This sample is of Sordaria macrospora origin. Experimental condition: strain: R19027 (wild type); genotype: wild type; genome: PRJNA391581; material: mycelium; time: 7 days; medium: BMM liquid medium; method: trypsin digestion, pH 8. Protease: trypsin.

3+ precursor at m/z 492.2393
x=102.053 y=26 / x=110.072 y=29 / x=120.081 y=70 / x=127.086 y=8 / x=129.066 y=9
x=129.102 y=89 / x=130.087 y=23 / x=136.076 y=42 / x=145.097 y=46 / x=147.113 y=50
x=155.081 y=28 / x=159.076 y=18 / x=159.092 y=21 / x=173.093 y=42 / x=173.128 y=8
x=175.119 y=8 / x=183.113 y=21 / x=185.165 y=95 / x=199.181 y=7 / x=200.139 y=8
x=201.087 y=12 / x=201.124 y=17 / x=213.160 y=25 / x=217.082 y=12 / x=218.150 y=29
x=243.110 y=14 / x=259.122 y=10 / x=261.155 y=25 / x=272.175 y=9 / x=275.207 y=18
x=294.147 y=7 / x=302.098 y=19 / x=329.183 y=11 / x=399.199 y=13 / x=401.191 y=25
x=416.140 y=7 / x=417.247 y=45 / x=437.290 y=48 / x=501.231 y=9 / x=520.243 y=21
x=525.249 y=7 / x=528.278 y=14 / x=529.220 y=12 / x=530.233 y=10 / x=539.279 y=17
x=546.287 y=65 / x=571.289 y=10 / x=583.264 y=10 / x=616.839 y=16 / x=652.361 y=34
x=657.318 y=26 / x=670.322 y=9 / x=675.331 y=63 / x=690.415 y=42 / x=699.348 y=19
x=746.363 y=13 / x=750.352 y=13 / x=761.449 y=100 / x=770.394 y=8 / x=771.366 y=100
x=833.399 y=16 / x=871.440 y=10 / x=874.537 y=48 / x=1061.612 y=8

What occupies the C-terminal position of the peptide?
Lysine (K).

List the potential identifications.
INDEGLSAEEAQAK 99%

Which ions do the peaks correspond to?
129.102 y1-H2O, 130.087 y1-NH3, 147.113 y1, 200.139 a2, 201.124 y2-NH3, 218.150 y2, 302.098 internal DEG, 329.183 y3-NH3, 416.140 internal NDEG, 417.247 y4, 501.231 a5, 528.278 y5-H2O, 529.220 b5, 546.287 y5, 657.318 y6-H2O, 675.331 y6, 746.363 y7, 833.399 y8

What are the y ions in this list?
y1, y2, y4, y5, y6, y7 and y8.

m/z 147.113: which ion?
m/z 147.113, ion y1, the last residue (K), charge 1+.